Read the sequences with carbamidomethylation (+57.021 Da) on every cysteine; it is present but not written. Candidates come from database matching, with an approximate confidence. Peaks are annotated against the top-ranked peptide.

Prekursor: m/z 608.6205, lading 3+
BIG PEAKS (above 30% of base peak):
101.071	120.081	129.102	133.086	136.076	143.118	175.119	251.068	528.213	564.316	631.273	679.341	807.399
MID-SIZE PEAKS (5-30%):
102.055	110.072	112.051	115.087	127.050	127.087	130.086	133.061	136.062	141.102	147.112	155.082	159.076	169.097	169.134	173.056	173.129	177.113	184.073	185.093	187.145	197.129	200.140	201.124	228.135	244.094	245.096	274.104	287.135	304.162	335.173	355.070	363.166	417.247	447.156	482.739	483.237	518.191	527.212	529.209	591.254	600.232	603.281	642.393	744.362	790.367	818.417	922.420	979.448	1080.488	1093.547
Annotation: 175.119 (y1+) | 304.162 (y2+) | 417.247 (y3+) | 564.316 (y4+) | 679.341 (y5+) | 807.399 (y6+) | 922.420 (y7+) | 979.448 (y8+) | 1080.488 (y9+) | 631.273 (b6+) | 744.362 (b7+) | 287.135 (y2-NH3+) | 790.367 (y6-NH3+) | 603.281 (a6+) | 274.104 (int. SDA) | 447.156 (int. PM[Oxidation]SD) | 518.191 (int. PM[Oxidation]SDA) | 101.071 (Q immonium) | 102.055 (E immonium) | 120.081 (F immonium)
Sequences that fit:
1. IPM[Oxidation]SDALTGDQDFIER	almost certain, 99%
Modifications: oxidation on M3; Chemical formula: C77H122N20O29S; Theoretical neutral mass: 1822.8407 Da; Precursor mass error: -0.6 ppm; Explained intensity: 39%; Cleavages seen: 10 of 15; Source protein: VDE lipocalin domain-containing protein (D9Q98_007391, A0A9D4TLC2); Taxon: Chlorella vulgaris; Precursor neutral mass: 1822.840 Da; Order not fixed by the main ion series: I1-A6

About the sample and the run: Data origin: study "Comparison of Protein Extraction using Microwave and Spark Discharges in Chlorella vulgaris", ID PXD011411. The sample comes from Chlorella vulgaris. Conditions of this sample: material: whole cells; treatment: spark discharge; extract: pellet; time: directly processed. The peptides result from digestion with trypsin. The mass spectrometer used was Q Exactive, with HCD as the fragmentation method.